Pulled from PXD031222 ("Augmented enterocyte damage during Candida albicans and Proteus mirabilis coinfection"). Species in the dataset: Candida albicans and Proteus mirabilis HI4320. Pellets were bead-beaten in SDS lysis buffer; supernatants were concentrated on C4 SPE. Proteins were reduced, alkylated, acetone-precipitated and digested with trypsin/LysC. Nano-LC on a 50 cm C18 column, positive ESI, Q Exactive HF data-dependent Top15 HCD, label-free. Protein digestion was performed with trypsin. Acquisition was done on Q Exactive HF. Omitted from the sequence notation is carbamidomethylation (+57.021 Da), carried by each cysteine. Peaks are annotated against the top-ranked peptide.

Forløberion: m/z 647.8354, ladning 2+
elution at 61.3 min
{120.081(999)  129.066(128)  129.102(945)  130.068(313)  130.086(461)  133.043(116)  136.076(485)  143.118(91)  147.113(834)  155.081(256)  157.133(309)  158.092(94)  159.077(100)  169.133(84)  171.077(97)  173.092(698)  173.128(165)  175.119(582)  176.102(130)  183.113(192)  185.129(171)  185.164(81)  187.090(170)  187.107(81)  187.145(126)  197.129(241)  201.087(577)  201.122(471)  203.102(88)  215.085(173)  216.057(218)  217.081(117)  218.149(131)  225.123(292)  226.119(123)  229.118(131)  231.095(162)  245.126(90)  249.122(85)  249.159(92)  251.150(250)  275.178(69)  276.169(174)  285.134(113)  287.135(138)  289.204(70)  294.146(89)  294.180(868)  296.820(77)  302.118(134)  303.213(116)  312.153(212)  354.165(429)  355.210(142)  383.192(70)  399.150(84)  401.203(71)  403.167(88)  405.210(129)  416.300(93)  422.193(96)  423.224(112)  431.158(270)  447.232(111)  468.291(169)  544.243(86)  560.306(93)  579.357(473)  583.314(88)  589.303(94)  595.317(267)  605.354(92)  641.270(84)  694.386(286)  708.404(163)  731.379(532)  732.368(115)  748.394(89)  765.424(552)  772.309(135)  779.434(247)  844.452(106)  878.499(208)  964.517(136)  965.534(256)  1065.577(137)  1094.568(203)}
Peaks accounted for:
175.119 y1 +R
303.213 y2 +K
416.300 y3 +L
579.357 y4 +Y
694.386 y5 +D
765.424 y6 +A
878.499 y7 +L
965.534 y8 +S
1094.568 y9 +E
201.087 b2 +AE
158.092 y1-NH3
748.394 y6-NH3
399.150 b4-H2O
173.092 a2
401.203 int. ESLA
136.076 imm(Y)
Proposed sequence: AEESLADYLKR, probability 0.99
Modified residues: none; Explained intensity: 25%; Bonds covered: 9 of 10; Protein: Carbamoyl phosphate synthase small chain (carA, B4F2U0); Stretches of unproven order: A1-E2
Likely also present: EVTGQAIGSYIR (2+, m/z 647.34): b2 229.118, y5 595.317, y6 708.404, y7 779.434, y9 964.517